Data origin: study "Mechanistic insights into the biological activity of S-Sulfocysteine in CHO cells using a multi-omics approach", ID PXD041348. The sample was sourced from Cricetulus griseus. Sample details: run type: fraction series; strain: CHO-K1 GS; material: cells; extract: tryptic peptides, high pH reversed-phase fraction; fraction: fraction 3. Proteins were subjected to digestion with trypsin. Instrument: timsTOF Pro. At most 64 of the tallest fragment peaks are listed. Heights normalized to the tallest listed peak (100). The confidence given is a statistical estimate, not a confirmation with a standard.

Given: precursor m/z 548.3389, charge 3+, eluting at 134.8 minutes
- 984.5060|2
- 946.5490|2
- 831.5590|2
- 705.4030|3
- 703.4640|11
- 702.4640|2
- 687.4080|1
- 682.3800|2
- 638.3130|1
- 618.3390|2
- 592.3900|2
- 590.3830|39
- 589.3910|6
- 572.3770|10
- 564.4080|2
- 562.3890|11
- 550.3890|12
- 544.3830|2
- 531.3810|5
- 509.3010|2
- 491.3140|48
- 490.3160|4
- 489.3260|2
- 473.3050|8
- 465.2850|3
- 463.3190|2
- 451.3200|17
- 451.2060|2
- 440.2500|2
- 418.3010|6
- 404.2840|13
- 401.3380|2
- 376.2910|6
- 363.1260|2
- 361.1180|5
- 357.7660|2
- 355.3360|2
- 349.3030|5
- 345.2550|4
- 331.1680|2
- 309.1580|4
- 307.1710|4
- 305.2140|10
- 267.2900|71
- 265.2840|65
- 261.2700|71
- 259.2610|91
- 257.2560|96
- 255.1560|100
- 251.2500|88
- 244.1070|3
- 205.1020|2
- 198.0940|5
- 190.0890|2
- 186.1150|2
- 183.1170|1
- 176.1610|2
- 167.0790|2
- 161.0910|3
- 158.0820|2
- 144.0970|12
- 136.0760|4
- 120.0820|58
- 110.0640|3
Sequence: (+304.21)-VSVIQDFVK(+304.21)
Match confidence: 0.99
Elemental formula: C64[13C]14H129N13[15N]4O20 | Calculated monoisotopic mass: 1641.9951 Da | Intensity explained: 26% | Bonds covered: 7 of 8 | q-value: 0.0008 | Order not fixed by the main ion series: Q5-D6
Fragment annotation: 120.0820 is imm(F); 305.2140 is whole tag; 376.2910 is a1; 404.2840 is b1; 451.3200 is y1; 463.3190 is a2; 473.3050 is b2-18; 491.3140 is b2; 550.3890 is y2; 562.3890 is a3; 572.3770 is b3-18; 590.3830 is b3; 703.4640 is b4; 946.5490 is b6